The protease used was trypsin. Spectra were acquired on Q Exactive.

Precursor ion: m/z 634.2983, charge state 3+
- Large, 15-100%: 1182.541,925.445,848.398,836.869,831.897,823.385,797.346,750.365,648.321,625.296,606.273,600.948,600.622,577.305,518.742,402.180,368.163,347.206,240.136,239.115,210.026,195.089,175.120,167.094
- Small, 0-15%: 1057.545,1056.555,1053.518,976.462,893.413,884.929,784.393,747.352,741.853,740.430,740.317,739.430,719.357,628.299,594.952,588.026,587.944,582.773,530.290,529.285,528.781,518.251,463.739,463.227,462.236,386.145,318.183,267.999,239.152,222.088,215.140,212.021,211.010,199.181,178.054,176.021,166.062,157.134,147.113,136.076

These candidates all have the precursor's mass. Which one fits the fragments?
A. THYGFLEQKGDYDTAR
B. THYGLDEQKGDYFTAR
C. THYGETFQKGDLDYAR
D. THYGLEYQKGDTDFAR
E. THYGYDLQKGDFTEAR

Answer: A
Count of matched b and y ions: 18 for A, 6 for B, 5 for C, 5 for D and 6 for E.

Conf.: almost certain, 99%
Assignments:
- 175.120: y1
- 347.206: y3
- 462.236: y4
- 625.296: y5
- 740.317: y6
- 797.346: y7
- 925.445: y8
- 463.227: y8^2+
- 1053.518: y9
- 1182.541: y10
- 648.321: y11^2+
- 750.365: y13^2+
- 831.897: y14^2+
- 600.622: y15^3+
- 239.115: b2
- 402.180: b3
- 606.273: b5
- 719.357: b6
- 848.398: b7
- 976.462: b8
- 518.251: y9-18^2+
- 518.742: y9-17^2+
- 582.773: y10-18^2+
- 741.853: y13-17^2+
- 823.385: y14-17^2+
- 628.299: p-18^3+
- 318.183: internal-GFL
- 368.163: internal-YGF
- 136.076: immonium Y